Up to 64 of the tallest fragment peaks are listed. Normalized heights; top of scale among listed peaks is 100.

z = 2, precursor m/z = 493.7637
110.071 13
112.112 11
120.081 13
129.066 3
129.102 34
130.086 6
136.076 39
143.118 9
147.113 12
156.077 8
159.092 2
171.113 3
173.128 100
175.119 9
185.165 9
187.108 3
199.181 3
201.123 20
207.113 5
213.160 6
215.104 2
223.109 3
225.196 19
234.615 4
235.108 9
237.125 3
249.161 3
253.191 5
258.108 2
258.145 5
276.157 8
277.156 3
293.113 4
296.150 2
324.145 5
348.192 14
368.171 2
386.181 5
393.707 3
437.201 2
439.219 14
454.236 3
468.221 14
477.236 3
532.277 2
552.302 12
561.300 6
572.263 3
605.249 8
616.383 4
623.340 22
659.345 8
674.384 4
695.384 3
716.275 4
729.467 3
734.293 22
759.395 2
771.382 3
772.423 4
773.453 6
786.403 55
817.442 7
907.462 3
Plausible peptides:
1. SLYALYEK 0.99
Chemical formula: C47H71N9O14; Error: +0.8 ppm; Intensity explained: 59%; Stretches of unproven order: S1-L2
Matched peaks:
mz,ion
147.113,y1 +K
276.157,y2 +E
439.219,y3 +Y
552.302,y4 +L
623.340,y5 +A
786.403,y6 +Y
393.707,y6^2
201.123,b2 +SL
129.102,y1-H2O
130.086,y1-NH3
258.145,y2-H2O
173.128,a2
207.113,YA-CO internal
235.108,YA internal
249.161,LY-CO internal
277.156,LY internal
293.113,YE internal
348.192,LYA internal
477.236,ALYE internal
136.076,immonium Y

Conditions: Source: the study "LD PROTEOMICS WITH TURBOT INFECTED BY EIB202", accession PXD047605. Species: Scophthalmus maximus. enzyme=trypsin. Peptides were fragmented with HCD and the spectra were recorded on Q Exactive HF.